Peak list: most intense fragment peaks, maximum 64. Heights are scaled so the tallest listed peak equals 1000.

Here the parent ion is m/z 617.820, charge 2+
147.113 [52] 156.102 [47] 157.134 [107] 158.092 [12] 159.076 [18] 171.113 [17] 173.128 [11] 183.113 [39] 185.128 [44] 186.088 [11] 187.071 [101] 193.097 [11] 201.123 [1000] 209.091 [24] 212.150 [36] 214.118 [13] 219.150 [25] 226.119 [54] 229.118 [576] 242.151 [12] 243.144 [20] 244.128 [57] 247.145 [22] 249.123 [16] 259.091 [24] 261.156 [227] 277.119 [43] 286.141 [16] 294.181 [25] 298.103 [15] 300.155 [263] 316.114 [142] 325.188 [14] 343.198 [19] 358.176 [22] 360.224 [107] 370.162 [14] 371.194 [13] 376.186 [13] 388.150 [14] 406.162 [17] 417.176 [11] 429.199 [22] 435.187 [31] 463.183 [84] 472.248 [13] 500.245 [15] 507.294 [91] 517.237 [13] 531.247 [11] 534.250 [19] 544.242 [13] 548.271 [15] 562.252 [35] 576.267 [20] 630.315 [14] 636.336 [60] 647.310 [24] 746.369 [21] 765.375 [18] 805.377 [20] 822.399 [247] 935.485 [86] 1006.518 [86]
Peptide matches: {"EVAELEEIFR": "80%"}
Measured neutral mass: 1233.625 Da
Labelled peaks: a2 = 201.123, b2 = 229.118, b3 = 300.155, y7 = 935.485, y8 = 1006.518, int(EE) = 259.091, b4 = 429.199, int(VA) = 171.113, y1-NH3 = 158.092

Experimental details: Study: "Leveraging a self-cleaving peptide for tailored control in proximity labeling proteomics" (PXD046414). The sample originates from Homo sapiens. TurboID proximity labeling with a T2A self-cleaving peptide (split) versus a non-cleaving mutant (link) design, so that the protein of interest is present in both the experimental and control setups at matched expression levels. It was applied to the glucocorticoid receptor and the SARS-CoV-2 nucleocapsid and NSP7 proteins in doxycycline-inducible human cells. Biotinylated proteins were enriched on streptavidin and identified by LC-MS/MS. Sample conditions: material: cells; extract: streptavidin pull-down of biotinylated proteins. The peptides result from digestion with trypsin. Run on Q Exactive HF. Fragment peaks have been charge-reduced to 1+ wherever their charge could be determined.